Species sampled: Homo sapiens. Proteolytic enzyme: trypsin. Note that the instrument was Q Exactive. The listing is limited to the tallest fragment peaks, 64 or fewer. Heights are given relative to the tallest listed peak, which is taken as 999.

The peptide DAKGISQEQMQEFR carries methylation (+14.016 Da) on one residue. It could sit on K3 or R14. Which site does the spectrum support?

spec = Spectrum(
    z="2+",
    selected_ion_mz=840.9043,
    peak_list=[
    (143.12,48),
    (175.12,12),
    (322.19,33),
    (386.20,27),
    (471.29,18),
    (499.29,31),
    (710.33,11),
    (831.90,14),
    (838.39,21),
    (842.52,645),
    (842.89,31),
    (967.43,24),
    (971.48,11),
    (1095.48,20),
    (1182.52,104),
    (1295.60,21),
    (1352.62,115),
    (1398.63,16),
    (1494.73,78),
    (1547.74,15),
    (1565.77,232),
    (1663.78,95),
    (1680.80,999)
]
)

K3 is the modified position, so the peptide reads DAK[Methyl]GISQEQMQEFR. A modification at K3 accounts for y2 at 322.19, y9 at 1182.52 and y11 at 1352.62, whereas one at R14 does not.

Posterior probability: 90%
Annotated peaks: 175.12 (y1); 322.19 (y2); 710.33 (y5); 838.39 (y6); 967.43 (y7); 1095.48 (y8); 1182.52 (y9); 1295.60 (y10); 1352.62 (y11); 1494.73 (y12); 1565.77 (y13); 386.20 (b4); 499.29 (b5); 971.48 (b9); 471.29 (a5); 831.90 (prec-H2O++); 1680.80 (prec)